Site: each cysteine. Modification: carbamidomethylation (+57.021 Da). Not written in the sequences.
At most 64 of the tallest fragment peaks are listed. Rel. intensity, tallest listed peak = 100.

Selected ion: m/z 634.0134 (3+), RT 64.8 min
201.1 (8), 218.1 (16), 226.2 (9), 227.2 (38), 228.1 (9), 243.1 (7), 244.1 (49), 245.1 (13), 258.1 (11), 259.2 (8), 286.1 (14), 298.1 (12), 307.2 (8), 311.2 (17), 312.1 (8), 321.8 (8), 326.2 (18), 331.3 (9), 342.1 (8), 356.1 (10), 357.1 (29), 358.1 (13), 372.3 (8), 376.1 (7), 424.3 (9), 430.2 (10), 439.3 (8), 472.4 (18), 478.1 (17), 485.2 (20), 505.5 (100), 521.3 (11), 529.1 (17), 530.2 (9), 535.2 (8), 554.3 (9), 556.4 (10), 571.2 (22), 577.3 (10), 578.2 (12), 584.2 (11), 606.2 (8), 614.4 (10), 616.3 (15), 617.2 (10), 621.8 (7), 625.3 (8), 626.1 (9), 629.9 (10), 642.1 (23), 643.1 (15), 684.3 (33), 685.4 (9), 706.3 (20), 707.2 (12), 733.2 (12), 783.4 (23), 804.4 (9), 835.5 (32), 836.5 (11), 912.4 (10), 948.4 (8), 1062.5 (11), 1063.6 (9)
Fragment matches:
mz,ion
218.1,y2 +AK
331.3,y3 +I
478.1,y4 +F
577.3,y5 +V
706.3,y6 +E
835.5,y7 +E
948.4,y8 +L
1062.5,y9 +N
629.9,y11++ +PV
286.1,b2 +VW
529.1,b4 +NE
642.1,b5 +L
321.8,b5++
625.3,b5-NH3
258.1,a2
372.3,a3
707.2,y6 M+1
836.5,y7 M+1
Match: VWNELPVNLEEVFIAK
Certainty: about even, 50%
Alternatives: VWNEIPVNLEEVFIAK (about even, 50%)
Neutral mass: 1899.018 Da

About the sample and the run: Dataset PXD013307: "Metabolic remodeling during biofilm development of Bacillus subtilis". The sample material stems from Bacillus subtilis subsp. subtilis NCIB 3610 = ATCC 6051 = DSM 10. Conditions of this sample: strain: NCIB 3610; material: pellicle biofilm cells; time: 28 h. The peptides come from proteins digested with trypsin. Fragmentation by HCD. Fragment masses are of low resolution, good to about 0.5 m/z.